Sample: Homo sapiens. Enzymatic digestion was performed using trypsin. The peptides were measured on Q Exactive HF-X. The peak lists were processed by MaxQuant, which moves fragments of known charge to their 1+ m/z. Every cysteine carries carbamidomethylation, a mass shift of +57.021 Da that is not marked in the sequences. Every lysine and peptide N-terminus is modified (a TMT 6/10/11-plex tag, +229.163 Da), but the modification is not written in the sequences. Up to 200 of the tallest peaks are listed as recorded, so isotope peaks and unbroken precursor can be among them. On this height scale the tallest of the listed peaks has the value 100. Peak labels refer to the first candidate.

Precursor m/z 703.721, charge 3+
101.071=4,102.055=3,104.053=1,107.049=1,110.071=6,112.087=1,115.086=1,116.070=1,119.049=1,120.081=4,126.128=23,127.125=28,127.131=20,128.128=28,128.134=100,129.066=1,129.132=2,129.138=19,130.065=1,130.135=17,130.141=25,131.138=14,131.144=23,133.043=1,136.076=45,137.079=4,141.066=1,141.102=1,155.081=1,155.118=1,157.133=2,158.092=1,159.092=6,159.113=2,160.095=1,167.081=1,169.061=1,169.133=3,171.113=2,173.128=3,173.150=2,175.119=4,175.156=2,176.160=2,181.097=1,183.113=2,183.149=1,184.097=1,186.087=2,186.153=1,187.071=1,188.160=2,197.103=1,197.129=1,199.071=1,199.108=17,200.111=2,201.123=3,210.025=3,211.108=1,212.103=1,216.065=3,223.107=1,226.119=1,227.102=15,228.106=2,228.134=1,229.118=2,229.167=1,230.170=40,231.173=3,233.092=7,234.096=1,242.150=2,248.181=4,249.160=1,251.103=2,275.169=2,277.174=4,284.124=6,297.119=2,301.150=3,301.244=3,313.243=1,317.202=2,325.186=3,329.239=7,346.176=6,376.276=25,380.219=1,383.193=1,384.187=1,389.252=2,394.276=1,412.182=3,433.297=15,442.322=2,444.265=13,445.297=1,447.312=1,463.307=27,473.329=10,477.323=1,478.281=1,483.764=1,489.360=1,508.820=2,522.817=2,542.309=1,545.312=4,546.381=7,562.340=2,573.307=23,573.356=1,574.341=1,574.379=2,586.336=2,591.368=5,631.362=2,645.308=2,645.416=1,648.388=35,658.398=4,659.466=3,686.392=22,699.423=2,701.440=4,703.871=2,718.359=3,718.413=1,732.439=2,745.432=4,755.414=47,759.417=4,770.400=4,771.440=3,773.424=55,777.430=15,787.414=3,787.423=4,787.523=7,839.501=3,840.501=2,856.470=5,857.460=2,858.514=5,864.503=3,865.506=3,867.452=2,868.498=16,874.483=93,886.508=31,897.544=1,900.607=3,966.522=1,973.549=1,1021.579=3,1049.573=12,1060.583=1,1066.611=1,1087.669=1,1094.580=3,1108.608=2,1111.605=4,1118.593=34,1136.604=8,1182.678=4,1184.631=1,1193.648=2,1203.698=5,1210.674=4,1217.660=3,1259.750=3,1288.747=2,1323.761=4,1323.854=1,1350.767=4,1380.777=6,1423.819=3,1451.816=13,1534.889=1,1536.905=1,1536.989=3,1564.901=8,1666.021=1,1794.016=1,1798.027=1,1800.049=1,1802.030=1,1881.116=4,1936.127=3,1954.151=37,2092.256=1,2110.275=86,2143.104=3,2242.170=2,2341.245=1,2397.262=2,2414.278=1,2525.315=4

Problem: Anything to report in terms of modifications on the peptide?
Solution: Nope.

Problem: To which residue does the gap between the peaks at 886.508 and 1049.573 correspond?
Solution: The interval measures 163.065 and matches tyrosine (Y), residue mass 163.063.

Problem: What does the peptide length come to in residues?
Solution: Residue count: 15.

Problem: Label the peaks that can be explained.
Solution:
- 376.276: y1 +K
- 463.307: y2 +S
- 591.368: y3 +Q
- 648.388: y4 +G
- 777.430: y5 +E
- 874.483: y6 +P
- 973.549: y7 +V
- 1060.583: y8 +S
- 329.239: b1 +V
- 444.265: b2 +D
- 573.307: b3 +E
- 686.392: b4 +L
- 773.424: b5 +S
- 886.508: b6 +L
- 1049.573: b7 +Y
- 1136.604: b8 +S
- 445.297: y2-H2O
- 573.356: y3-H2O
- 574.341: y3-NH3
- 631.362: y4-NH3
- 759.417: y5-H2O
- 856.470: y6-H2O
- 857.460: y6-NH3
- 755.414: b5-H2O
- 868.498: b6-H2O
- 1118.593: b8-H2O
- 1217.660: b9-H2O
- 301.244: a1
- 545.312: a3
- 658.398: a4
- 745.432: a5
- 858.514: a6
- 1021.579: a7
- 1108.608: a8
- 158.092: internal-GQ-CO
- 169.061: internal-EG-H2O
- 169.133: internal-VP-CO
- 173.128: internal-LS-CO
- 183.113: internal-LS-H2O
- 186.087: internal-GQ
- 187.071: internal-EG
- 197.129: internal-VP
- 199.108: internal-PE-CO
- 201.123: internal-LS
- 223.107: internal-YS-CO
- 227.102: internal-PE
- 233.092: internal-YS-H2O
- 251.103: internal-YS
- 284.124: internal-PEG
- 383.193: internal-VPEG
- 412.182: internal-PEGQ
- 101.071: imm Q
- 102.055: imm E
- 136.076: imm Y
- 230.170: tag ion
- 126.128: tag reporter
- 127.125: tag reporter
- 127.131: tag reporter
- 128.128: tag reporter
- 128.134: tag reporter
- 129.132: tag reporter
- 129.138: tag reporter
- 130.135: tag reporter
- 130.141: tag reporter
- 131.138: tag reporter
- 131.144: tag reporter
- 137.079: imm Y 13C
- 200.111: internal-PE-CO 13C
- 228.106: internal-PE 13C
- 231.173: tag ion 13C
- 234.096: internal-YS-H2O 13C

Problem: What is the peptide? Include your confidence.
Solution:
- VDELSLYSVPEGQSK, 0.99

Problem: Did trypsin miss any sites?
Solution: None present.

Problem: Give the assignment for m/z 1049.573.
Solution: For m/z 1049.573, the assignment is b7: the first 7 residues (VDELSLY), charge 1+.